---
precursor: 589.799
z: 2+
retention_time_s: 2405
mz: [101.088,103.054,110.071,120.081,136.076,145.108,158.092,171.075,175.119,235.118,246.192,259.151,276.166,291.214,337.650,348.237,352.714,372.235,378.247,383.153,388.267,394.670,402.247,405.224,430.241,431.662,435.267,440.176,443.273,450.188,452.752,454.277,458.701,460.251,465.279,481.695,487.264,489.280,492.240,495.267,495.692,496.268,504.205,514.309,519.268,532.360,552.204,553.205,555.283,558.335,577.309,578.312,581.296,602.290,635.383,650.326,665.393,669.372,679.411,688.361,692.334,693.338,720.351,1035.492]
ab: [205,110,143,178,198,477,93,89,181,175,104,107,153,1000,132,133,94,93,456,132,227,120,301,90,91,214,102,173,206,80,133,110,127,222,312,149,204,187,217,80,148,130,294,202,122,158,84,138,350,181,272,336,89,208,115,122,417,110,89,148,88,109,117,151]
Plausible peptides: {"(+144.10)-NVEDFTGPR": "fairly high"}
PTMs: an iTRAQ 4-plex tag on the N-terminus | Formula: C48[13C]3H79N14[15N]O17 | Theoretical neutral mass: 1177.5849 Da | Matched intensity: 16% | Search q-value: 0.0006 | Organism: Homo sapiens | Observed mass: 1177.583 Da
Matched peaks:
y1	175.119
y4	430.241
y5	577.309
y6	692.334
b1	259.151
b3	487.264
b4	602.290
y1-NH3	158.092
Imm-F	120.081
whole tag	145.108

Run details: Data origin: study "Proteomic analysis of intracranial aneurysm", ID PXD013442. This one is from Homo sapiens. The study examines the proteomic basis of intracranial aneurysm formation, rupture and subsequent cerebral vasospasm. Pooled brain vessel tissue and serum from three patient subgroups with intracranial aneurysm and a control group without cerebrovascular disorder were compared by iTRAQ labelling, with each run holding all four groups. Sample conditions: material: brain vessel tissue; groups in itraq mix: control and three intracranial aneurysm subgroups (pooled). For digestion, trypsin was used. Tandem mass spectra were obtained on LTQ Orbitrap by means of HCD fragmentation.